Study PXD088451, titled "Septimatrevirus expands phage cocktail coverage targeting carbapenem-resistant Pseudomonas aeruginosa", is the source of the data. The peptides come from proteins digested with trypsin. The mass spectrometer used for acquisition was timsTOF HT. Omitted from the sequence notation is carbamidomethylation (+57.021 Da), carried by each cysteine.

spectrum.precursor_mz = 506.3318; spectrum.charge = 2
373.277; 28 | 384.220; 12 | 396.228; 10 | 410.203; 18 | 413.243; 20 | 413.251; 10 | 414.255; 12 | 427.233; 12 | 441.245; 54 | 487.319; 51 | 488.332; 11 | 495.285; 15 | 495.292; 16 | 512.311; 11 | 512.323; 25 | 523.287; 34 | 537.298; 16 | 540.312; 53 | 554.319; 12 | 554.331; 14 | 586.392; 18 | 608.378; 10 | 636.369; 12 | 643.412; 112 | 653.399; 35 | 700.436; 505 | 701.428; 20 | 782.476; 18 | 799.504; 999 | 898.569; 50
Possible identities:
  LVVGGVNLIK	99%
Mods: none | Molecular formula: C47H86N12O12 | Error: +0.2 ppm | Explained intensity: 80% | Backbone bonds with an ion: 7 of 9 | Observed mass: 1010.649 Da | Order taken from the database: L8-K10
Ions assigned: 373.277: y_3 | 487.319: y_4 | 586.392: y_5 | 643.412: y_6 | 700.436: y_7 | 782.476: y_8-NH3 | 799.504: y_8 | 898.569: y_9